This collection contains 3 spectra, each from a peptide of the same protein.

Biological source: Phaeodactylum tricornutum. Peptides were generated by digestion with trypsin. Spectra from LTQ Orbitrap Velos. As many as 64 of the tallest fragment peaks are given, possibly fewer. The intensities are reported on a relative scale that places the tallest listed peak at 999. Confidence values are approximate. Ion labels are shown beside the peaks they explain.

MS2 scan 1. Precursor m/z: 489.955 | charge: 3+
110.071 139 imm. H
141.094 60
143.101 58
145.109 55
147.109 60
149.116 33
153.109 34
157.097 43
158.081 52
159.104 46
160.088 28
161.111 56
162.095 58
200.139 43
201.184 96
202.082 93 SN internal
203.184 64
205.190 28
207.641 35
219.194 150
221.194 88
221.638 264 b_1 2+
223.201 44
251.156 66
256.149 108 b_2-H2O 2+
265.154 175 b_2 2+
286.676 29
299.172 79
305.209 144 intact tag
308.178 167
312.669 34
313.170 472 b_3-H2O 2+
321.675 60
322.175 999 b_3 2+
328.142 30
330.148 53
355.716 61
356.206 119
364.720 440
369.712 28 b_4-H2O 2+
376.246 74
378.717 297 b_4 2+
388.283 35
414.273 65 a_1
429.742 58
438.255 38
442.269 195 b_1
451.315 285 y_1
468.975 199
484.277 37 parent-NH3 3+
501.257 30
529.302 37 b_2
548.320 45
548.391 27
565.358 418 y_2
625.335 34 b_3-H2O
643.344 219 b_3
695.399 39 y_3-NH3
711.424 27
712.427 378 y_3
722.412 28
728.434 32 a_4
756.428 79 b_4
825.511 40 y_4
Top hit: [+304.2054]-HSNIFNK[+304.2054] [secure]

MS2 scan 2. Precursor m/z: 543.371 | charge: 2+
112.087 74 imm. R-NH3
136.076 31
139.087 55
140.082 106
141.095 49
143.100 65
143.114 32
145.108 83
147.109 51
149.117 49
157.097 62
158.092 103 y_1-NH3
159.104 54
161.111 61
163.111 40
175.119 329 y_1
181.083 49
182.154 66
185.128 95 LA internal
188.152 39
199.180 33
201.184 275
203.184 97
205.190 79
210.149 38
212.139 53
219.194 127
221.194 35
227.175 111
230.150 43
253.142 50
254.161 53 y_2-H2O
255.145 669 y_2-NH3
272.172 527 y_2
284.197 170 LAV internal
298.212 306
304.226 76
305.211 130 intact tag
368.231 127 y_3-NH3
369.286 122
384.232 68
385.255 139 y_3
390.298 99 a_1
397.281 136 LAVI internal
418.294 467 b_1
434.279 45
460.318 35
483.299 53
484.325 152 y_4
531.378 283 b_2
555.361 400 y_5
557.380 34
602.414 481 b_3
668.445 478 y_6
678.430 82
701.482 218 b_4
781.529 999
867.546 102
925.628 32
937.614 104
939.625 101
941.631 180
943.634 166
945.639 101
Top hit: [+304.2054]-LLAVIPR [secure]

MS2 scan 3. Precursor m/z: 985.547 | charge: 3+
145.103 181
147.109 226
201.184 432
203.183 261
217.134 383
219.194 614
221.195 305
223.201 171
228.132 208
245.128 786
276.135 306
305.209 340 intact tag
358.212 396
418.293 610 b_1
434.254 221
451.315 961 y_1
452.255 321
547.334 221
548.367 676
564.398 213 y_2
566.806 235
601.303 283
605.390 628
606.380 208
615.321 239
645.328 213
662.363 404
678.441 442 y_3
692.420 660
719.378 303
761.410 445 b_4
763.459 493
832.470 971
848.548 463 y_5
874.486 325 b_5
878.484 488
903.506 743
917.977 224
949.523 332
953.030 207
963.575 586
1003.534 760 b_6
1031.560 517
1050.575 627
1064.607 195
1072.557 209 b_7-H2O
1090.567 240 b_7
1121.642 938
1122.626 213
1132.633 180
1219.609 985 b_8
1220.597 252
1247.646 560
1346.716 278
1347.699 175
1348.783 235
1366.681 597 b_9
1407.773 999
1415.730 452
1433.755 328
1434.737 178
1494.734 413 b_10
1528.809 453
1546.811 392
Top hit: [+304.2054]-LNNDLESEFQLNLGTNGINLK[+304.2054] [secure]
Probably co-isolated: [+304.2054]-ELDGLAQTDVSLPFITADASGPK[+304.2054] (3+), giving b_2 547.33, y_2 548.37, y_3 605.39, b_3 662.36, y_4 692.42, y_5 763.46, b_5 832.47, y_6 878.48, b_6 903.51, y_7 949.52, b_7 1031.56, y_8 1050.58, b_9 1247.65, y_11 1407.77

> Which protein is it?
NADH dehydrogenase subunit 11 (nad11-b, F1DGQ3).

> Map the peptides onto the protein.
LNNDLESEFQLNLGTNGINLK (153-173), HSNIFNK (276-282), LLAVIPR (337-343).

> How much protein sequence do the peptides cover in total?
Covered residues: 35/533 (7%).